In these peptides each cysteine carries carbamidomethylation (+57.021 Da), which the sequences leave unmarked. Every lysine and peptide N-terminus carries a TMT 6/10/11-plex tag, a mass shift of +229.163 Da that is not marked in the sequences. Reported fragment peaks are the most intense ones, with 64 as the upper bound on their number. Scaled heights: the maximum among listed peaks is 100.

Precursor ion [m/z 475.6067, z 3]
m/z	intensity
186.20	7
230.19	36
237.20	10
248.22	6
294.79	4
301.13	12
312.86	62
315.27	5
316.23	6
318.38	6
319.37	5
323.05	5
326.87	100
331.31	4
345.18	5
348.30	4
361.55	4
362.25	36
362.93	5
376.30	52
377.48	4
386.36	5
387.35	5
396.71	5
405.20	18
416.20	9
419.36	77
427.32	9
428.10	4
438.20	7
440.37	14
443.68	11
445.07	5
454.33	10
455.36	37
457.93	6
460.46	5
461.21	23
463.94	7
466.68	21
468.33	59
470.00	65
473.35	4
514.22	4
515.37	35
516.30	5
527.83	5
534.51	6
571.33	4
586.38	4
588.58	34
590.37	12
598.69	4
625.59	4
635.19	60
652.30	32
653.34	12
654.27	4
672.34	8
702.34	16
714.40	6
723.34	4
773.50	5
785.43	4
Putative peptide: WVHANDPK
Certainty: 99%
Mass error: +0.3 ppm; Matched intensity: 51%; Bond coverage: 7 of 7; Source protein: Vps52 (PAPYR_7985, A0ABQ8UE80); Residues: 194-201; Measured neutral mass: 1423.798 Da; Residues the ladder does not order: none
Ions assigned:
376.30  y1
473.35  y2
237.20  y2²⁺
588.58  y3
702.34  y4
773.50  y5
416.20  b1
515.37  b2
652.30  b3
326.87  b3²⁺
723.34  b4
362.25  b4²⁺
419.36  b5²⁺
455.36  y2-H2O
470.00  parent-H2O³⁺
377.48  y1 iso1
516.30  b2 iso1
653.34  b3 iso1

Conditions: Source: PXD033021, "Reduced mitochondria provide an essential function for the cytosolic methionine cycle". Material from Paratrimastix pyriformis was analysed. Experimental condition: material: cells; tmt channels: differential centrifugation subcellular fractions (LOPIT). Digested with trypsin. Data were collected with CID fragmentation on Orbitrap Fusion. Fragment masses are of low resolution, good to about 0.5 m/z.